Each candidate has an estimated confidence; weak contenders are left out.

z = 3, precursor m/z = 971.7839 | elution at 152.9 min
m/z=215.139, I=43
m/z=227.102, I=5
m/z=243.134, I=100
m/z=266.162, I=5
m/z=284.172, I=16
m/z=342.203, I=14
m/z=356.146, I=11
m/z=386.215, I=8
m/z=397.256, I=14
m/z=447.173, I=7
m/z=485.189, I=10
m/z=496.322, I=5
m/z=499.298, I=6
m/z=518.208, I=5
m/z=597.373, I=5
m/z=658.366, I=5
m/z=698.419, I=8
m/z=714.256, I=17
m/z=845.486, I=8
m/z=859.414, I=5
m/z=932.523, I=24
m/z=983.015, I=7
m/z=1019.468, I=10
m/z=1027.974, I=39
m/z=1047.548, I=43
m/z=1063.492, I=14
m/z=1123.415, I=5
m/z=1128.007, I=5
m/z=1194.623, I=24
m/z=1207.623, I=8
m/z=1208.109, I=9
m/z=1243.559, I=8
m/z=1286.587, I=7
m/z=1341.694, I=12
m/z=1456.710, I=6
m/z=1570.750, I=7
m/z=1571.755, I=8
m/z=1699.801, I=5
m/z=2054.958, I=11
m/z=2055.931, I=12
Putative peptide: IEVSTEEAPEEENDFFN[Deamidated]SFTTVLHK
Match confidence: 99%
Chemical formula: C129H189N29O48; Calculated mass: 2912.3240 Da; Mass error: +2.0 ppm; Share of listed intensity explained: 87%; Backbone bonds with an ion: 18 of 24; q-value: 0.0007; Order taken from the database: I1-E2, S4-E6, P9-E11, H24-K25
Labelled peaks:
y2+ +HK: 284.17
y3+ +L: 397.26
y4+ +V: 496.32
y5+ +T: 597.37
y6+ +T: 698.42
y7+ +F: 845.49
y8+ +S: 932.52
y9+ +N[Deamidated]: 1047.55
y10+ +F: 1194.62
y11+ +F: 1341.69
y12+ +D: 1456.71
y13+ +N: 1570.75
y14+ +E: 1699.80
y17+ +PEE: 2054.96
y17++: 1027.97
y18++ +A: 1063.49
y19++ +E: 1128.01
y22++ +STE: 1286.59
b2+ +IE: 243.13
b3+ +V: 342.20
b8+: 859.41
y2-H2O+: 266.16
y17-NH3++: 1019.47
a2+: 215.14
int. PE: 227.10
int. PEE: 356.15
int. STEE: 447.17
int. PEEE: 485.19
int. PEEEND: 714.26
y13+ isotope: 1571.76

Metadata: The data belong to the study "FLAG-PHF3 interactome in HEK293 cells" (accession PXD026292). The origin of the sample is Homo sapiens. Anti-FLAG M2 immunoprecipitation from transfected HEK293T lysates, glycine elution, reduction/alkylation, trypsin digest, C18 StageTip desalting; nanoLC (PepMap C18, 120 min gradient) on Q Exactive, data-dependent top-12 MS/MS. Recorded for this sample: strain: HEK293T; material: cells (anti-FLAG immunoprecipitate); time: 48 h after transfection. Proteins were digested with trypsin. Fragmentation: HCD; instrument: Q Exactive.